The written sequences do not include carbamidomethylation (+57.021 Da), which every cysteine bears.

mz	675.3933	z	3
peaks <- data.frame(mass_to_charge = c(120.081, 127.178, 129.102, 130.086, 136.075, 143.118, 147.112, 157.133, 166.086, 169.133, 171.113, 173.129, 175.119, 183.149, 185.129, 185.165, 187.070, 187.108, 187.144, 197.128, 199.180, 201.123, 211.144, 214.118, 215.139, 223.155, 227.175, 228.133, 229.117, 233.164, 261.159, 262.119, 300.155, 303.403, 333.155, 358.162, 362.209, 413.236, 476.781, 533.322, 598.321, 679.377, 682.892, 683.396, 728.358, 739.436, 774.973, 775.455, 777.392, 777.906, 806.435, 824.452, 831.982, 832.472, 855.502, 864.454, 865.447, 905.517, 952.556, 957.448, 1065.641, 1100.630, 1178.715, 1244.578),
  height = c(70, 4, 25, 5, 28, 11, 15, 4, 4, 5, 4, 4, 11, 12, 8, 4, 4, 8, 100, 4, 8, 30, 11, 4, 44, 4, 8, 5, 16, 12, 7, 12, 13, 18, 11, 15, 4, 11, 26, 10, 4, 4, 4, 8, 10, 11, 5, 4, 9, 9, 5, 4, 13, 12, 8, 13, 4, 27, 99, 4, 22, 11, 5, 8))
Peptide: TLFNALDAILPPERPTKK
P(correct): 0.99
Could also be: none found
Monoisotopic mass: 2023.1466 Da
Precursor mass error: +5.7 ppm
Bonds covered: 9 of 17
Measured neutral mass: 2023.158 Da
Ion assignments: 147.11 [y1], 855.50 [y7], 952.56 [y8], 476.78 [y8^2], 1065.64 [y9], 533.32 [y9^2], 1178.72 [y10], 682.89 [y12^2], 739.44 [y13^2], 831.98 [y15^2], 905.52 [y16^2], 215.14 [b2], 362.21 [b3], 129.10 [y1-18], 130.09 [y1-17], 197.13 [b2-18], 187.14 [a2], 157.13 [int AL-28], 183.15 [int LP-28], 185.13 [int AL], 187.07 [int DA], 199.18 [int IL-28], 201.12 [int LD-28], 211.14 [int LP], 227.18 [int IL], 229.12 [int LD], 233.16 [int LF-28], 261.16 [int LF], 262.12 [int FN], 300.16 [int ALD], 333.16 [int FNA], 413.24 [int LDAI], 120.08 [imm(F)]

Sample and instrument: The peptides result from digestion with trypsin. Which fragmentation method? HCD.